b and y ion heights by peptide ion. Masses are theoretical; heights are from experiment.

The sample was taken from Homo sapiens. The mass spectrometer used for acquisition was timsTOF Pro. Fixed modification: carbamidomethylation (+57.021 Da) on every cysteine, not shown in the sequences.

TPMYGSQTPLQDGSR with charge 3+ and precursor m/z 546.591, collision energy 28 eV
'262.151': 363 "y2"
'319.172': 327 "y3"
'330.148': 297 "b3"
'338.175': 672 "y6^2"
'386.701': 868 "y7^2"
'434.199': 553 "y4"
'493.212': 321 "b4"
'550.233': 280 "b5"
'562.258': 999 "y5"
'637.265': 482 "b6"
'675.342': 654 "y6"
'765.324': 238 "b7"
'772.395': 738 "y7"
'866.371': 630 "b8"
'873.442': 369 "y8"

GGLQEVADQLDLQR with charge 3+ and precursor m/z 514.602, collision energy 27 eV
'266.148': 405 "y4^2"
'303.178': 410 "y2"
'356.193': 198 "b4"
'416.262': 382 "y3"
'485.235': 364 "b5"
'531.289': 999 "y4"
'584.304': 410 "b6"
'644.373': 285 "y5"
'655.341': 336 "b7"
'770.368': 272 "b8"
'772.431': 309 "y6"
'887.458': 295 "y7"
'958.495': 184 "y8"

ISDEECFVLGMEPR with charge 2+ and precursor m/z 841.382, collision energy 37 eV
'272.172': 178 "y2"
'316.150': 144 "b3"
'401.214': 233 "y3"
'445.193': 210 "b4"
'532.255': 307 "y4"
'574.235': 289 "b5"
'589.276': 999 "y5"
'702.360': 851 "y6"
'734.266': 138 "b6"
'801.429': 447 "y7"
'881.335': 50 "b7"
'948.497': 211 "y8"
'980.403': 194 "b8"
'1093.487': 69 "b9"
'1108.528': 245 "y9"
'1150.509': 95 "b10"
'1237.570': 24 "y10"
'1281.549': 107 "b11"
'1366.613': 12 "y11"
'1410.592': 25 "b12"
'1481.640': 25 "y12"
'1568.672': 45 "y13"

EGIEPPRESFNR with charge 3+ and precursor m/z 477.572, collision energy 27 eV
'289.162': 165 "y2"
'300.155': 252 "b3"
'404.707': 285 "y6^2"
'429.198': 247 "b4"
'436.230': 55 "y3"
'453.233': 670 "y7^2"
'454.727': 252 "b8^2"
'501.759': 999 "y8^2"
'523.262': 214 "y4"
'566.281': 329 "y9^2"
'622.823': 170 "y10^2"
'651.333': 335 "y11^2"
'652.305': 252 "y5"
'779.405': 104 "b7"
'808.406': 80 "y6"

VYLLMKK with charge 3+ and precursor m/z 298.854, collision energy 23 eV
'263.139': 500 "b2"
'275.208': 290 "y2"
'406.248': 999 "y3"
'519.332': 759 "y4"
'632.416': 300 "y5"

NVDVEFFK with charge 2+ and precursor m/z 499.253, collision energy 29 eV
'294.181': 533 "y2"
'329.146': 296 "b3"
'441.250': 999 "y3"
'570.292': 651 "y4"
'669.361': 311 "y5"
'784.388': 252 "y6"
'883.456': 621 "y7"

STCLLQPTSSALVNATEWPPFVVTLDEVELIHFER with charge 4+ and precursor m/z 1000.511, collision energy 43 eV
'349.118': 510 "b3"
'462.202': 652 "b4"
'575.286': 652 "b5"
'703.344': 642 "b6"
'943.500': 336 "y7"
'1020.544': 999 "y17^2"

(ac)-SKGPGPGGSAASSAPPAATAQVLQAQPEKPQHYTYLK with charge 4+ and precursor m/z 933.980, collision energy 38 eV
'258.145': 93 "b2"
'423.260': 449 "y3"
'455.225': 999 "b11^2"
'469.241': 178 "b5"
'498.741': 754 "b12^2"
'623.315': 347 "b7"
'626.302': 965 "b15^2"
'674.828': 796 "b16^2"
'687.371': 542 "y5"
'824.430': 500 "y6"
'838.405': 483 "b10"
'909.442': 593 "b11"
'1036.052': 686 "y17^2"
'1083.506': 508 "b13"
'1154.544': 449 "b14"
'1177.636': 711 "y9"
'1241.658': 965 "y22^2"
'1290.184': 254 "y23^2"
'1403.732': 364 "y11"
'1483.772': 76 "y28^2"

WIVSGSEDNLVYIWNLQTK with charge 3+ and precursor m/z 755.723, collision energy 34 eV
'300.171': 962 "b2"
'376.219': 924 "y3"
'486.271': 405 "b4"
'543.293': 471 "b5"
'603.346': 980 "y5"
'630.325': 744 "b6"
'789.425': 632 "y6"
'874.394': 999 "b8"
'902.509': 236 "y7"
'988.437': 189 "b9"
'1065.573': 471 "y8"
'1101.521': 669 "b10"
'1164.641': 339 "y9"